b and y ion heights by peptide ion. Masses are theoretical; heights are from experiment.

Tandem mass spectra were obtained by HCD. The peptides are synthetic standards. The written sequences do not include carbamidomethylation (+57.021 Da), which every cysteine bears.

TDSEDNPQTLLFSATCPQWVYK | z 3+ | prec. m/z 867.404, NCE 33
147.113 (0.685) = y1
217.082 (0.354) = b2
310.176 (0.548) = y2
409.245 (0.166) = y3
595.324 (0.233) = y4
662.226 (0.116) = b6
723.382 (0.122) = y5
820.435 (1.000) = y6
980.466 (0.390) = y7
988.385 (0.127) = b9
1081.514 (0.322) = y8
1152.551 (0.222) = y9
1214.554 (0.125) = b11
1239.583 (0.287) = y10
1386.651 (0.235) = y11

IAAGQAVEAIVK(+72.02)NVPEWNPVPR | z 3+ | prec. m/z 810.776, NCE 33
175.119 (0.043) = y1
185.128 (0.058) = b2
186.124 (0.025) = y3++
256.166 (0.022) = b3
272.172 (0.093) = y2
313.187 (0.019) = b4
371.240 (0.006) = y3
441.246 (0.020) = b5
468.293 (0.136) = y4
497.759 (0.083) = y8++
512.283 (0.024) = b6
547.293 (0.006) = y9++
582.336 (0.062) = y5
611.351 (0.045) = b7
612.353 (0.013) = b12++
740.394 (0.072) = b8
768.415 (0.150) = y6
811.431 (0.185) = b9
897.458 (0.042) = y7
910.489 (0.032) = y15++
924.515 (0.081) = b10
994.510 (1.000) = y8
1023.583 (0.070) = b11
1093.579 (0.043) = y9
1207.622 (0.106) = y10
1223.699 (0.008) = b12
1407.738 (0.041) = y11
1436.811 (0.010) = b14
1506.806 (0.014) = y12

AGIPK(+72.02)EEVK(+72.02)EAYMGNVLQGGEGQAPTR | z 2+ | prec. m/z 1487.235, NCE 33
175.119 (0.277) = y1
373.219 (0.566) = y3
444.257 (0.341) = y4
539.319 (0.189) = b5
629.337 (0.517) = y6
797.404 (0.194) = b7
815.401 (0.196) = y8
872.422 (1.000) = y9
896.472 (0.222) = b8
1000.481 (0.578) = y10
1113.565 (0.726) = y11
1212.633 (0.218) = y12
1296.668 (0.138) = b11
1326.676 (0.166) = y13
1383.698 (0.620) = y14
1514.738 (0.329) = y15
1677.801 (0.402) = y16
1748.839 (0.315) = y17
1877.881 (0.204) = y18

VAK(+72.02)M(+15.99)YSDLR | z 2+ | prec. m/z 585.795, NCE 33
171.113 (0.138) = b2
175.119 (0.162) = y1
288.203 (1.000) = y2
371.229 (0.336) = b3
400.684 (0.011) = y6++
403.230 (0.069) = y3
442.197 (0.006) = b7++
490.262 (0.216) = y4
500.742 (0.268) = y7++
518.264 (0.039) = b4
536.261 (0.071) = y8++
653.325 (0.686) = y5
681.328 (0.013) = b5
800.361 (0.715) = y6
883.387 (0.008) = b7
1000.477 (0.275) = y7
1071.514 (0.189) = y8

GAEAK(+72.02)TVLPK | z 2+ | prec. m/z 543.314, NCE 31
129.066 (0.875) = b2
147.113 (0.416) = y1
244.166 (1.000) = y2
258.108 (0.392) = b3
329.146 (0.144) = b4
357.250 (0.178) = y3
365.193 (0.018) = b7++
379.245 (0.130) = y6++
414.763 (0.051) = y7++
456.318 (0.104) = y4
470.261 (0.032) = b9++
529.262 (0.037) = b5
557.366 (0.330) = y5
630.309 (0.086) = b6
757.482 (0.180) = y6
828.519 (0.377) = y7
842.462 (0.084) = b8
957.562 (0.180) = y8

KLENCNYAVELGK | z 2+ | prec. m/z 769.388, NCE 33
147.113 (0.322) = y1
204.134 (1.000) = y2
242.186 (0.084) = b2
317.218 (0.727) = y3
371.229 (0.168) = b3
446.261 (0.426) = y4
461.708 (0.096) = b7++
485.272 (0.047) = b4
497.227 (0.114) = b8++
545.329 (0.197) = y5
616.366 (0.226) = y6
645.302 (0.086) = b5
759.345 (0.153) = b6
779.430 (0.107) = y7
893.473 (0.085) = y8
922.409 (0.243) = b7
993.446 (0.533) = b8
1053.503 (0.126) = y9
1092.514 (0.391) = b9
1167.546 (0.216) = y10
1221.557 (0.448) = b10
1296.589 (0.278) = y11
1334.641 (0.102) = b11
1391.662 (0.067) = b12
1409.673 (0.242) = y12

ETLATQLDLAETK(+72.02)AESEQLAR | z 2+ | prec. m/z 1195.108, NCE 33
175.119 (0.277) = y1
231.098 (0.060) = b2
246.156 (0.138) = y2
344.182 (0.126) = b3
359.240 (0.144) = y3
415.219 (0.117) = b4
487.299 (0.170) = y4
616.341 (0.075) = y5
644.325 (0.102) = b6
703.373 (0.428) = y6
832.416 (0.243) = y7
903.453 (0.497) = y8
1103.569 (0.442) = y9
1204.617 (0.631) = y10
1333.659 (0.729) = y11
1404.697 (1.000) = y12
1517.781 (0.465) = y13
1632.807 (0.611) = y14
1745.892 (0.375) = y15
1873.950 (0.086) = y16

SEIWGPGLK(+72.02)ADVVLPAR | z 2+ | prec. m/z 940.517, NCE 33
175.119 (0.313) = y1
217.082 (0.463) = b2
330.166 (0.284) = b3
343.209 (0.587) = y3
456.293 (0.266) = y4
516.245 (0.098) = b4
520.809 (0.022) = y9++
555.361 (0.162) = y5
573.267 (0.135) = b5
654.388 (0.350) = y12++
654.430 (0.201) = y6
682.898 (0.121) = y13++
727.341 (0.028) = b7
769.457 (0.211) = y7
775.938 (0.055) = y14++
840.494 (0.603) = y8
1040.610 (0.593) = y9
1153.694 (0.127) = y10
1210.715 (0.200) = y11
1307.768 (0.875) = y12
1364.790 (1.000) = y13
1550.869 (0.234) = y14

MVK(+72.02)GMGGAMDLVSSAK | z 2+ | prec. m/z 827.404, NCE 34
147.113 (0.305) = y1
218.150 (0.158) = y2
231.116 (0.325) = b2
305.182 (0.231) = y3
392.214 (1.000) = y4
431.232 (0.593) = b3
488.254 (0.201) = b4
491.282 (0.472) = y5
604.366 (0.307) = y6
719.393 (0.127) = y7
804.374 (0.099) = b8
850.434 (0.193) = y8
921.471 (0.195) = y9
978.492 (0.263) = y10
1035.514 (0.810) = y11
1166.554 (0.190) = y12
1223.576 (0.708) = y13
1423.692 (0.188) = y14

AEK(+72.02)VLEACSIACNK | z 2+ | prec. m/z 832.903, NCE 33
147.113 (0.092) = y1
201.087 (0.073) = b2
261.156 (0.092) = y2
401.203 (1.000) = b3
500.271 (0.167) = b4
613.356 (0.027) = b5
742.398 (0.031) = b6
813.435 (0.015) = b7